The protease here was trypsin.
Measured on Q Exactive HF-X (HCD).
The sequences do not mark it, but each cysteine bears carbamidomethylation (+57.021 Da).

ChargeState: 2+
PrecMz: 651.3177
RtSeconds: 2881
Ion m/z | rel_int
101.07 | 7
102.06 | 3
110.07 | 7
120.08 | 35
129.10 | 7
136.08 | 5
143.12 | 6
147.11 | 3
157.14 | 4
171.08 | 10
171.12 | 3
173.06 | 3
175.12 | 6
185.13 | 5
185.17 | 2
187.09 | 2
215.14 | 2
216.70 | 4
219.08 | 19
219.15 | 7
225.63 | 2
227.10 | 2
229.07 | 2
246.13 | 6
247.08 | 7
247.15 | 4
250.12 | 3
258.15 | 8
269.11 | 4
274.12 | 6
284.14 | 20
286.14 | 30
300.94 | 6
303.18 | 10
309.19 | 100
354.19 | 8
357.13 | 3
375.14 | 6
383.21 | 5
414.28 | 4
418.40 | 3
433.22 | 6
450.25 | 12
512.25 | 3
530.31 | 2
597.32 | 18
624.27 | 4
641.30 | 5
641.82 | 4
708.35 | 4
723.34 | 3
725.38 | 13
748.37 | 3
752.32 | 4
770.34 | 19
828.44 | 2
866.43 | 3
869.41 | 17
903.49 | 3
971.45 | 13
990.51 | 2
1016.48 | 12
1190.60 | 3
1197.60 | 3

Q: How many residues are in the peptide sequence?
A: 11 residues.

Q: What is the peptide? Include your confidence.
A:
1. DGLFVEEEVHQ, probability 90%

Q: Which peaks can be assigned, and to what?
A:
120.08  immonium F
286.14  b3
284.14  y2
770.34  y6
869.41  y7
1016.48  y8
258.15  a3
101.07  immonium Q
110.07  immonium H
433.22  b4
641.30  y5
383.21  y3
752.32  y6-H2O
624.27  y5-NH3
173.06  b2
512.25  y4
102.06  immonium E

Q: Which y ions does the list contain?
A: y2, y3, y4, y5, y6, y7 and y8.

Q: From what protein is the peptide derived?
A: ABC transporter ATP-binding protein (RAK27_06600, A0AAW9JS26, Carnobacterium maltaromaticum), residues 225 to 235.